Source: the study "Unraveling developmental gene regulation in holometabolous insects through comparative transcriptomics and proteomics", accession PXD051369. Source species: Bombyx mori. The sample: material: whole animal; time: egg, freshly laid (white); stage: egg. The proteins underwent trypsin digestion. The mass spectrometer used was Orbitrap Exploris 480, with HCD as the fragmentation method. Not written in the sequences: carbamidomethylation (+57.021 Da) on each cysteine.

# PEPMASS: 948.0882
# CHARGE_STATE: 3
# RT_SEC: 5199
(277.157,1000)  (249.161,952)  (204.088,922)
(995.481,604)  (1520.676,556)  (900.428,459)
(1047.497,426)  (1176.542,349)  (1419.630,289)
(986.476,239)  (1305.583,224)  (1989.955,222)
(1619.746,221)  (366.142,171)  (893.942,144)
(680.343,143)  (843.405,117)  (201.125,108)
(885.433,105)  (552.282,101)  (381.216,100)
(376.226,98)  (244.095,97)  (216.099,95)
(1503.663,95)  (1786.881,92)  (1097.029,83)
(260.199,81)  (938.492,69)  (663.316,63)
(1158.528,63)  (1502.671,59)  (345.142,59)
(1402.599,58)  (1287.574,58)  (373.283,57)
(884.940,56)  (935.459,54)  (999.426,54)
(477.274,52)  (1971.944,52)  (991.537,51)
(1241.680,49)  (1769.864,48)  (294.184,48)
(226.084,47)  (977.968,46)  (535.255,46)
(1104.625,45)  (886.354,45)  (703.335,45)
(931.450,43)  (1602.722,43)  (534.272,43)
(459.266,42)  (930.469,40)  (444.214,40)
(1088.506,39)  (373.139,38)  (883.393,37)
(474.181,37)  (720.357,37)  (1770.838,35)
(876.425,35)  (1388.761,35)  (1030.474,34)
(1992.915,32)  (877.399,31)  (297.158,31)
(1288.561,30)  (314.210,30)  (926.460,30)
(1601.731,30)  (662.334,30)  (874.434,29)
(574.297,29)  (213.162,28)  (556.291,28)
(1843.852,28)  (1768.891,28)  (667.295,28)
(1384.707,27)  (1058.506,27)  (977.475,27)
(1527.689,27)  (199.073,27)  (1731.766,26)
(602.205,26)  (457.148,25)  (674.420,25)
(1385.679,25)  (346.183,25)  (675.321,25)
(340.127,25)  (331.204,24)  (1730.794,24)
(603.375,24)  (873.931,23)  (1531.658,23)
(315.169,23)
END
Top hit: ENNEDFHLN(HexNAc2Hex4)ATELLK isolated at M+1
Estimated probability: 90%
Intensity explained: 26%
From protein: Egg-specific protein (693022, Q17219)
Location: 183-197
Taxon: Bombyx mori
What each peak is: [(204.09, "ox HexNAc"), (216.10, "a2"), (226.08, "b2-H2O"), (244.10, "b2"), (260.20, "y2"), (340.13, "b3-H2O"), (366.14, "ox HexHexNAc"), (373.28, "y3"), (602.21, "b5"), (603.38, "y5"), (674.42, "y6"), (893.94, "Y0 2+"), (995.48, "Y1 2+"), (999.43, "b8"), (1097.03, "Y2 2+"), (1527.69, "b13"), (1786.88, "Y0"), (1989.96, "Y1")]